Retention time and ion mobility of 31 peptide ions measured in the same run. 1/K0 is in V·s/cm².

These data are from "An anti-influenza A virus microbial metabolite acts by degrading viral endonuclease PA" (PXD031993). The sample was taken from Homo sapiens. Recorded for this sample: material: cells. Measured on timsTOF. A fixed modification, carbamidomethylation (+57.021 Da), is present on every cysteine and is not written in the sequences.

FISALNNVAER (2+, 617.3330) RT 39.5 min; 1/K0 = 0.939
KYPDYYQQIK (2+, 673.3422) RT 23.8 min; 1/K0 = 0.984
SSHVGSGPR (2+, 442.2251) RT 0.3 min; 1/K0 = 0.774
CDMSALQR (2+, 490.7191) RT 15.8 min; 1/K0 = 0.822
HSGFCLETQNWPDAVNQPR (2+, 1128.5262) RT 48.9 min; 1/K0 = 1.245
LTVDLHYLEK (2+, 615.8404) RT 47.3 min; 1/K0 = 0.975
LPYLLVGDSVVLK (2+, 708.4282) RT 75.7 min; 1/K0 = 1.034
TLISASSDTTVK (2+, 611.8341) RT 23.1 min; 1/K0 = 0.917
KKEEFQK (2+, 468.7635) RT 0.2 min; 1/K0 = 0.803
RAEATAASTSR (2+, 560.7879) RT 3.1 min; 1/K0 = 0.884
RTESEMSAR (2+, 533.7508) RT 6.8 min; 1/K0 = 0.864
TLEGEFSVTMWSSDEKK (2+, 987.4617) RT 55.0 min; 1/K0 = 1.243
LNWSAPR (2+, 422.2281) RT 27.0 min; 1/K0 = 0.779
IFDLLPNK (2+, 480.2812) RT 63.7 min; 1/K0 = 0.817
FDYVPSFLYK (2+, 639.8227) RT 69.7 min; 1/K0 = 0.944
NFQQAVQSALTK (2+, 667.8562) RT 47.8 min; 1/K0 = 0.975
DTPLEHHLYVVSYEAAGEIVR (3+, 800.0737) RT 65.9 min; 1/K0 = 0.951
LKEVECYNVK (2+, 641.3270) RT 14.6 min; 1/K0 = 0.950
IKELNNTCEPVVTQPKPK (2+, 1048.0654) RT 18.2 min; 1/K0 = 1.202
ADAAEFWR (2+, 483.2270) RT 38.7 min; 1/K0 = 0.814
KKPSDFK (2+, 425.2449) RT 2.3 min; 1/K0 = 0.776
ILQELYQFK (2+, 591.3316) RT 53.2 min; 1/K0 = 0.931
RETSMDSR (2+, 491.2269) RT 2.5 min; 1/K0 = 0.835
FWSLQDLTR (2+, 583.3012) RT 68.7 min; 1/K0 = 0.891
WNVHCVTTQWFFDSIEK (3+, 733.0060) RT 75.8 min; 1/K0 = 0.906
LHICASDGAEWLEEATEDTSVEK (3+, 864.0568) RT 65.6 min; 1/K0 = 0.983
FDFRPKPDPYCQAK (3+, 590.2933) RT 28.5 min; 1/K0 = 0.877
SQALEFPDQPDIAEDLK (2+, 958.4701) RT 63.6 min; 1/K0 = 1.166
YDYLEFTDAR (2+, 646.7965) RT 51.3 min; 1/K0 = 0.951
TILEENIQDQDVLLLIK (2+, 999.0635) RT 80.8 min; 1/K0 = 1.216
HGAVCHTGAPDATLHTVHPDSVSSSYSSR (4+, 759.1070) RT 18.6 min; 1/K0 = 1.002